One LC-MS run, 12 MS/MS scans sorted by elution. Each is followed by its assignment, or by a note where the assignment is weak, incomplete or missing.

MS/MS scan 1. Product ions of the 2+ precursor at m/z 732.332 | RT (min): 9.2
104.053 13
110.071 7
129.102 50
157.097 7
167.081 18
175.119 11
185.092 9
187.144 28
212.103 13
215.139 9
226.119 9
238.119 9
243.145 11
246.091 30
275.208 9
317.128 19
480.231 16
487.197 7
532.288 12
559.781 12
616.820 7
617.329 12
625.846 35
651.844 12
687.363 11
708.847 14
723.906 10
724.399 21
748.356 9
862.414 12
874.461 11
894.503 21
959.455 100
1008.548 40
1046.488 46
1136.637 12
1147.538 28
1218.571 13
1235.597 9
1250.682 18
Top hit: MNATSPNTDANTAR
Probability correct: 99%
Fragment ions:
104.053 13 imm M
110.071 7 unassigned
129.102 50 unassigned
157.097 7 internal SP-CO
167.081 18 internal SP-H2O
175.119 11 y1
185.092 9 internal SP
187.144 28 unassigned
212.103 13 internal PN
215.139 9 unassigned
226.119 9 unassigned
238.119 9 unassigned
243.145 11 unassigned
246.091 30 b2
275.208 9 unassigned
317.128 19 b3
480.231 16 y9 2+
487.197 7 b5-H2O
532.288 12 y5
559.781 12 unassigned
616.820 7 unassigned
617.329 12 unassigned
625.846 35 unassigned
651.844 12 unassigned
687.363 11 unassigned
708.847 14 unassigned
723.906 10 unassigned
724.399 21 unassigned
748.356 9 y7
862.414 12 unassigned
874.461 11 unassigned
894.503 21 unassigned
959.455 100 y9
1008.548 40 unassigned
1046.488 46 y10
1136.637 12 unassigned
1147.538 28 y11
1218.571 13 y12
1235.597 9 unassigned
1250.682 18 unassigned
Probable second peptide in the scan: TINKNGAYNTLKK (2+), giving 215.139 = b2, 275.208 = y2, 894.503 = y8, 1008.548 = y9, 1136.637 = y10, 1250.682 = y11

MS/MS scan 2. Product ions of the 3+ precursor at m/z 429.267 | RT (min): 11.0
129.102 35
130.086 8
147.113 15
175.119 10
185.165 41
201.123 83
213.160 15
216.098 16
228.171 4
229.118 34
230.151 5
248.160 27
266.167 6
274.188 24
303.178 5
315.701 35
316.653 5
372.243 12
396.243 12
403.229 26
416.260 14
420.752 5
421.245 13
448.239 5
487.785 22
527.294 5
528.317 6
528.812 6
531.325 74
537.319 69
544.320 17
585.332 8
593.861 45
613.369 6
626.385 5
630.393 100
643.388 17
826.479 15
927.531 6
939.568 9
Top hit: VLVKRIEAETK
Probability correct: 99%
Fragment ions:
129.102 35 y1-H2O
130.086 8 y1-NH3
147.113 15 y1
175.119 10 unassigned
185.165 41 a2
201.123 83 unassigned
213.160 15 b2
216.098 16 unassigned
228.171 4 unassigned
229.118 34 unassigned
230.151 5 y2-H2O
248.160 27 y2
266.167 6 unassigned
274.188 24 unassigned
303.178 5 unassigned
315.701 35 unassigned
316.653 5 unassigned
372.243 12 unassigned
396.243 12 y10 3+
403.229 26 unassigned
416.260 14 unassigned
420.752 5 unassigned
421.245 13 unassigned
448.239 5 y4
487.785 22 y8 2+
527.294 5 unassigned
528.317 6 y9-H2O 2+
528.812 6 unassigned
531.325 74 unassigned
537.319 69 y9 2+
544.320 17 unassigned
585.332 8 unassigned
593.861 45 y10 2+
613.369 6 unassigned
626.385 5 unassigned
630.393 100 unassigned
643.388 17 unassigned
826.479 15 unassigned
927.531 6 unassigned
939.568 9 unassigned
Probable second peptide in the scan: TNVQLAGR (2+), giving 175.119 = y1, 216.098 = b2, 303.178 = y3, 416.260 = y4, 544.320 = y5, 643.388 = y6

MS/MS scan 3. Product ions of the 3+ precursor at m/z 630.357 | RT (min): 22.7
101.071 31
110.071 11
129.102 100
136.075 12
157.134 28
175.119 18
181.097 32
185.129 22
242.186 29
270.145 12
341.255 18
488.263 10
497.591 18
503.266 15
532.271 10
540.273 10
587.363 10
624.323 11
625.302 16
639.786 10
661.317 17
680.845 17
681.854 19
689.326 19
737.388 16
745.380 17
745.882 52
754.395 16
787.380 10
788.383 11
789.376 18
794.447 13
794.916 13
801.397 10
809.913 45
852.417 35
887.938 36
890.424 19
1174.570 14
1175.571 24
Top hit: KNTKDEPRFELVSVVK
Probability correct: 60%
Fragment ions:
101.071 31 unassigned
110.071 11 unassigned
129.102 100 y1-H2O
136.075 12 unassigned
157.134 28 unassigned
175.119 18 unassigned
181.097 32 unassigned
185.129 22 unassigned
242.186 29 unassigned
270.145 12 unassigned
341.255 18 unassigned
488.263 10 unassigned
497.591 18 unassigned
503.266 15 unassigned
532.271 10 unassigned
540.273 10 unassigned
587.363 10 y10 2+
624.323 11 unassigned
625.302 16 unassigned
639.786 10 unassigned
661.317 17 unassigned
680.845 17 unassigned
681.854 19 unassigned
689.326 19 unassigned
737.388 16 unassigned
745.380 17 unassigned
745.882 52 unassigned
754.395 16 unassigned
787.380 10 unassigned
788.383 11 unassigned
789.376 18 unassigned
794.447 13 unassigned
794.916 13 unassigned
801.397 10 unassigned
809.913 45 unassigned
852.417 35 unassigned
887.938 36 unassigned
890.424 19 unassigned
1174.570 14 unassigned
1175.571 24 unassigned

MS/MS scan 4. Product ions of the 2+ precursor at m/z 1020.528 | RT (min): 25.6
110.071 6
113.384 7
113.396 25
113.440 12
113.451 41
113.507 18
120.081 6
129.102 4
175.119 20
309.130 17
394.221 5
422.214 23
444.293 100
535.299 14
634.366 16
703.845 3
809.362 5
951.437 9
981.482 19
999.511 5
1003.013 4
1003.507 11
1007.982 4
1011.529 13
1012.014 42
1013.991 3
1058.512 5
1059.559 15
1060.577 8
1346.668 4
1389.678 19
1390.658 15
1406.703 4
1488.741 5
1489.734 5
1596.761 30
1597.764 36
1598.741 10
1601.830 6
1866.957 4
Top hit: GNHIIVPGRDMQYDGVLR
Probability correct: 90%
Fragment ions:
110.071 6 imm H
113.384 7 unassigned
113.396 25 unassigned
113.440 12 unassigned
113.451 41 unassigned
113.507 18 unassigned
120.081 6 unassigned
129.102 4 unassigned
175.119 20 y1
309.130 17 b3
394.221 5 a4
422.214 23 b4
444.293 100 y4
535.299 14 b5
634.366 16 b6
703.845 3 y12 2+
809.362 5 unassigned
951.437 9 unassigned
981.482 19 y8
999.511 5 unassigned
1003.013 4 unassigned
1003.507 11 unassigned
1007.982 4 unassigned
1011.529 13 parent-H2O 2+
1012.014 42 parent-NH3 2+
1013.991 3 unassigned
1058.512 5 unassigned
1059.559 15 b10
1060.577 8 unassigned
1346.668 4 unassigned
1389.678 19 unassigned
1390.658 15 unassigned
1406.703 4 unassigned
1488.741 5 unassigned
1489.734 5 unassigned
1596.761 30 b14
1597.764 36 b14 13C
1598.741 10 unassigned
1601.830 6 unassigned
1866.957 4 unassigned

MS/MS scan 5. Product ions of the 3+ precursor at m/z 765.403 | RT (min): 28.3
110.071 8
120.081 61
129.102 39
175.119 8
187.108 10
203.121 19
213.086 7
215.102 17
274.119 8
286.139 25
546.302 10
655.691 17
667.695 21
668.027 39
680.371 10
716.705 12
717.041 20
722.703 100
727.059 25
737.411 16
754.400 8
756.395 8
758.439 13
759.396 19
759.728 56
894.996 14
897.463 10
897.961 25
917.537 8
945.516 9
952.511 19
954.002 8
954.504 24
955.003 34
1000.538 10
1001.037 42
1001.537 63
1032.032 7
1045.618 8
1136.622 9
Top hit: DVDRYLAQIEFTRRPSAEK
Probability correct: 60%
Fragment ions:
110.071 8 unassigned
120.081 61 imm F
129.102 39 y1-H2O
175.119 8 unassigned
187.108 10 a2
203.121 19 unassigned
213.086 7 unassigned
215.102 17 b2
274.119 8 unassigned
286.139 25 unassigned
546.302 10 y9 2+
655.691 17 y16 3+
667.695 21 unassigned
668.027 39 unassigned
680.371 10 unassigned
716.705 12 unassigned
717.041 20 unassigned
722.703 100 unassigned
727.059 25 y18 3+
737.411 16 unassigned
754.400 8 unassigned
756.395 8 unassigned
758.439 13 unassigned
759.396 19 parent-H2O 3+
759.728 56 parent-NH3 3+
894.996 14 unassigned
897.463 10 unassigned
897.961 25 unassigned
917.537 8 unassigned
945.516 9 unassigned
952.511 19 unassigned
954.002 8 unassigned
954.504 24 unassigned
955.003 34 unassigned
1000.538 10 unassigned
1001.037 42 b17-H2O 2+
1001.537 63 b17-H2O 2+ 13C
1032.032 7 y17-NH3 2+
1045.618 8 unassigned
1136.622 9 unassigned

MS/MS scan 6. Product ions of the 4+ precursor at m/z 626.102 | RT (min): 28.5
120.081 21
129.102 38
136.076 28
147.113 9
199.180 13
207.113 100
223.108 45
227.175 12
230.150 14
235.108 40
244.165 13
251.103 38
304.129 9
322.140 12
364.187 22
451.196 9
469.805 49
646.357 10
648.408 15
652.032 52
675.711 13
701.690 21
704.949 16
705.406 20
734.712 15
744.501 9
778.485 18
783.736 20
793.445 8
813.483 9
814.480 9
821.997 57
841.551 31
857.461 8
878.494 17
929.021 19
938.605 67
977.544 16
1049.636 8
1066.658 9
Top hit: SYILAPTGLQVGMKVESGQKVAPK
Probability correct: 90%
Fragment ions:
120.081 21 unassigned
129.102 38 y1-H2O
136.076 28 imm Y
147.113 9 y1
199.180 13 unassigned
207.113 100 unassigned
223.108 45 a2
227.175 12 unassigned
230.150 14 unassigned
235.108 40 unassigned
244.165 13 y2
251.103 38 b2
304.129 9 unassigned
322.140 12 unassigned
364.187 22 b3
451.196 9 unassigned
469.805 49 unassigned
646.357 10 unassigned
648.408 15 unassigned
652.032 52 y19 3+
675.711 13 y20 3+
701.690 21 unassigned
704.949 16 unassigned
705.406 20 unassigned
734.712 15 unassigned
744.501 9 unassigned
778.485 18 unassigned
783.736 20 unassigned
793.445 8 y15 2+
813.483 9 unassigned
814.480 9 y8
821.997 57 unassigned
841.551 31 unassigned
857.461 8 unassigned
878.494 17 y17 2+
929.021 19 y18 2+
938.605 67 unassigned
977.544 16 y19 2+
1049.636 8 unassigned
1066.658 9 unassigned
Probable second peptide in the scan: SFSFITKQPPGSVLLKK (3+), giving 235.108 = b2, 322.140 = b3, 744.501 = y7, 841.551 = y8, 938.605 = y9, 1066.658 = y10

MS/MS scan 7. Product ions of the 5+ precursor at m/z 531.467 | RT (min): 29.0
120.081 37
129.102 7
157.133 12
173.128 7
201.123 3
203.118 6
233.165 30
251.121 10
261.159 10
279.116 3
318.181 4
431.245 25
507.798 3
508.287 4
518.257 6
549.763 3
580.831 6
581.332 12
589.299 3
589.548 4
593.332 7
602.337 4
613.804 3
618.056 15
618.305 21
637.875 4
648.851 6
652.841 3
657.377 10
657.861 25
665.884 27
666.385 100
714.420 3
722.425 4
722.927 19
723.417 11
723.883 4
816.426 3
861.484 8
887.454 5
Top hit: AIDSDLLKKFSEAHGISGHEDEVR
Probability correct: 60%
Fragment ions:
120.081 37 imm F
129.102 7 unassigned
157.133 12 a2
173.128 7 unassigned
201.123 3 unassigned
203.118 6 unassigned
233.165 30 unassigned
251.121 10 y4-NH3 2+
261.159 10 unassigned
279.116 3 unassigned
318.181 4 unassigned
431.245 25 unassigned
507.798 3 unassigned
508.287 4 unassigned
518.257 6 y4
549.763 3 y10 2+
580.831 6 unassigned
581.332 12 unassigned
589.299 3 unassigned
589.548 4 unassigned
593.332 7 unassigned
602.337 4 unassigned
613.804 3 unassigned
618.056 15 unassigned
618.305 21 unassigned
637.875 4 unassigned
648.851 6 unassigned
652.841 3 unassigned
657.377 10 unassigned
657.861 25 unassigned
665.884 27 unassigned
666.385 100 unassigned
714.420 3 unassigned
722.425 4 unassigned
722.927 19 unassigned
723.417 11 unassigned
723.883 4 unassigned
816.426 3 unassigned
861.484 8 unassigned
887.454 5 unassigned

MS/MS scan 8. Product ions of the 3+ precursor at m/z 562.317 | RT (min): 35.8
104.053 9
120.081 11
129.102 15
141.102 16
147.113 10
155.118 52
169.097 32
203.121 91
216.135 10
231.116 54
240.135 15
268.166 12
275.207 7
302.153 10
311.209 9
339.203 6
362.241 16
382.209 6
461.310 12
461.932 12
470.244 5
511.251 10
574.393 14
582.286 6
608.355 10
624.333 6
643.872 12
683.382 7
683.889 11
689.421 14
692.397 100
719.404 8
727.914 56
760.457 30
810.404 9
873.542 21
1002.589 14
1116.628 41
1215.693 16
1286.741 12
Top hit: VMAPAVNELADIVSKK
Probability correct: 99%
Fragment ions:
104.053 9 imm M
120.081 11 unassigned
129.102 15 y1-H2O
141.102 16 internal AP-CO
147.113 10 y1
155.118 52 unassigned
169.097 32 internal AP
203.121 91 a2
216.135 10 internal SK
231.116 54 b2
240.135 15 internal APA
268.166 12 internal PAV
275.207 7 y2
302.153 10 b3
311.209 9 unassigned
339.203 6 internal APAV
362.241 16 y3
382.209 6 internal PAVN
461.310 12 y4
461.932 12 y13 3+
470.244 5 b5
511.251 10 internal PAVNE
574.393 14 y5
582.286 6 unassigned
608.355 10 y11 2+
624.333 6 internal PAVNEL
643.872 12 y12 2+
683.382 7 unassigned
683.889 11 y13-NH3 2+
689.421 14 y6
692.397 100 y13 2+
719.404 8 y14-NH3 2+
727.914 56 y14 2+
760.457 30 y7
810.404 9 unassigned
873.542 21 y8
1002.589 14 y9
1116.628 41 y10
1215.693 16 y11
1286.741 12 y12

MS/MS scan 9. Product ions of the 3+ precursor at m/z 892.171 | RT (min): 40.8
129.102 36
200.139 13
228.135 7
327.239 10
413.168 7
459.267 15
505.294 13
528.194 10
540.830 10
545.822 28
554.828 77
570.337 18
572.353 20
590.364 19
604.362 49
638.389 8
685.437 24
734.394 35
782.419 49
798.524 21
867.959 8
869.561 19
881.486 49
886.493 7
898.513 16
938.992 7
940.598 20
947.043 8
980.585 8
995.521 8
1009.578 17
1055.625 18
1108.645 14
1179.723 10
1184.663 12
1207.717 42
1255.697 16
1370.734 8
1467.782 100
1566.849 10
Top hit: NLSRVPDVKVVPDAEDAALLLANVR
Probability correct: 99%
Fragment ions:
129.102 36 unassigned
200.139 13 a2
228.135 7 b2
327.239 10 internal VKV
413.168 7 internal PDAE
459.267 15 y4
505.294 13 b9 2+
528.194 10 internal PDAED
540.830 10 unassigned
545.822 28 b10-H2O 2+
554.828 77 b10 2+
570.337 18 b5
572.353 20 y5
590.364 19 unassigned
604.362 49 b11 2+
638.389 8 internal PDVKVV
685.437 24 y6
734.394 35 y14 2+
782.419 49 b7
798.524 21 y7
867.959 8 b16 2+
869.561 19 y8
881.486 49 b8
886.493 7 parent-NH3 3+
898.513 16 unassigned
938.992 7 b18 2+
940.598 20 y9
947.043 8 y18 2+
980.585 8 unassigned
995.521 8 unassigned
1009.578 17 b9
1055.625 18 y10
1108.645 14 b10
1179.723 10 a11
1184.663 12 y11
1207.717 42 b11
1255.697 16 y12
1370.734 8 y13
1467.782 100 y14
1566.849 10 y15

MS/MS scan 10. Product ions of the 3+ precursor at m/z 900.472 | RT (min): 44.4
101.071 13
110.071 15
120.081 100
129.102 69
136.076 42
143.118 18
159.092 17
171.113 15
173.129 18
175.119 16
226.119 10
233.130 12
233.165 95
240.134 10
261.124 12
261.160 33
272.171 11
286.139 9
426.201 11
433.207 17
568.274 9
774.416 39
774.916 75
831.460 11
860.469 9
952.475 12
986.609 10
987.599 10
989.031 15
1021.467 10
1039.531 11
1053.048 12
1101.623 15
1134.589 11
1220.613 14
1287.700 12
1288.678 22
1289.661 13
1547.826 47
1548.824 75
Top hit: FLGDYGADLSIPYWDNTAAQKILK
Probability correct: 90%
Fragment ions:
101.071 13 imm Q
110.071 15 unassigned
120.081 100 imm F
129.102 69 y1-H2O
136.076 42 imm Y
143.118 18 internal LG-CO
159.092 17 imm W
171.113 15 internal LG
173.129 18 unassigned
175.119 16 unassigned
226.119 10 unassigned
233.130 12 internal PY-CO
233.165 95 a2
240.134 10 unassigned
261.124 12 internal PY
261.160 33 b2
272.171 11 unassigned
286.139 9 internal LGD
426.201 11 unassigned
433.207 17 b4
568.274 9 unassigned
774.416 39 y13 2+
774.916 75 unassigned
831.460 11 unassigned
860.469 9 unassigned
952.475 12 unassigned
986.609 10 y9
987.599 10 unassigned
989.031 15 unassigned
1021.467 10 b10-H2O
1039.531 11 unassigned
1053.048 12 unassigned
1101.623 15 y10
1134.589 11 unassigned
1220.613 14 b22 2+
1287.700 12 y11
1288.678 22 unassigned
1289.661 13 unassigned
1547.826 47 y13
1548.824 75 y13 13C

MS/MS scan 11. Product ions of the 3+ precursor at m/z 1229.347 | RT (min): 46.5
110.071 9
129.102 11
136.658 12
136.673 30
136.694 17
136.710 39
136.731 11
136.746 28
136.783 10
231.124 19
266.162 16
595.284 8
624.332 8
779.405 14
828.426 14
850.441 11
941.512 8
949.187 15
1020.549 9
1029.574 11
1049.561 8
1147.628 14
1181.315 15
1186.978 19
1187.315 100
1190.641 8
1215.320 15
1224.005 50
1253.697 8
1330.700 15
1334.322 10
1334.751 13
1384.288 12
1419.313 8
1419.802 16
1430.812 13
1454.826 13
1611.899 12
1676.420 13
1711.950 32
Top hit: KHAEEALAAVLESIKEGVQESGKVQIIGFGTFATK
Probability correct: 60%
Fragment ions:
110.071 9 imm H
129.102 11 y1-H2O
136.658 12 unassigned
136.673 30 unassigned
136.694 17 unassigned
136.710 39 unassigned
136.731 11 unassigned
136.746 28 unassigned
136.783 10 unassigned
231.124 19 unassigned
266.162 16 b2
595.284 8 b5
624.332 8 y6
779.405 14 b7
828.426 14 y8
850.441 11 b8
941.512 8 y9
949.187 15 unassigned
1020.549 9 b10
1029.574 11 unassigned
1049.561 8 unassigned
1147.628 14 unassigned
1181.315 15 unassigned
1186.978 19 unassigned
1187.315 100 unassigned
1190.641 8 unassigned
1215.320 15 unassigned
1224.005 50 unassigned
1253.697 8 unassigned
1330.700 15 unassigned
1334.322 10 unassigned
1334.751 13 unassigned
1384.288 12 unassigned
1419.313 8 unassigned
1419.802 16 unassigned
1430.812 13 unassigned
1454.826 13 unassigned
1611.899 12 unassigned
1676.420 13 unassigned
1711.950 32 unassigned

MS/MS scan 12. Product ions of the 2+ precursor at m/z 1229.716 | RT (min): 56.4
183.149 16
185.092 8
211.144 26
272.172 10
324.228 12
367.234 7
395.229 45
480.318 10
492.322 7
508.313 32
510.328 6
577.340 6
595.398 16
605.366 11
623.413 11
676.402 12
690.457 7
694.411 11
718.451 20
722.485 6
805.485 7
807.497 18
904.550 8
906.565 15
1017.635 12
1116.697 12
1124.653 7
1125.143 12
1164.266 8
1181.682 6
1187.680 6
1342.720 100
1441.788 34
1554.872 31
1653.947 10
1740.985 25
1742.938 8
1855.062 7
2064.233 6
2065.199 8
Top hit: PLPSPLISVIVPIYNMEPLLPR
Probability correct: 90%
Fragment ions:
183.149 16 a2
185.092 8 internal PS
211.144 26 b2
272.172 10 y2
324.228 12 internal PLI
367.234 7 a4
395.229 45 b4
480.318 10 unassigned
492.322 7 unassigned
508.313 32 internal PSPLI
510.328 6 internal PLISV
577.340 6 unassigned
595.398 16 y5
605.366 11 b6
623.413 11 internal PLISVI
676.402 12 unassigned
690.457 7 a7
694.411 11 unassigned
718.451 20 b7
722.485 6 unassigned
805.485 7 b8
807.497 18 unassigned
904.550 8 b9
906.565 15 unassigned
1017.635 12 b10
1116.697 12 b11
1124.653 7 y20 2+
1125.143 12 unassigned
1164.266 8 unassigned
1181.682 6 unassigned
1187.680 6 unassigned
1342.720 100 y11
1441.788 34 y12
1554.872 31 y13
1653.947 10 y14
1740.985 25 y15
1742.938 8 unassigned
1855.062 7 unassigned
2064.233 6 unassigned
2065.199 8 unassigned

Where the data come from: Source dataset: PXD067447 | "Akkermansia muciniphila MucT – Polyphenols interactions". The sample comes from Akkermansia muciniphila ATCC BAA-835. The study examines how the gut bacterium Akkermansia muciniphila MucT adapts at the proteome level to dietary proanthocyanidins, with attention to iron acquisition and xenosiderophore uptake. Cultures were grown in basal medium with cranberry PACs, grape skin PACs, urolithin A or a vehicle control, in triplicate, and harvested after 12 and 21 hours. Protease: trypsin. Data were collected with HCD fragmentation on Orbitrap Exploris 480.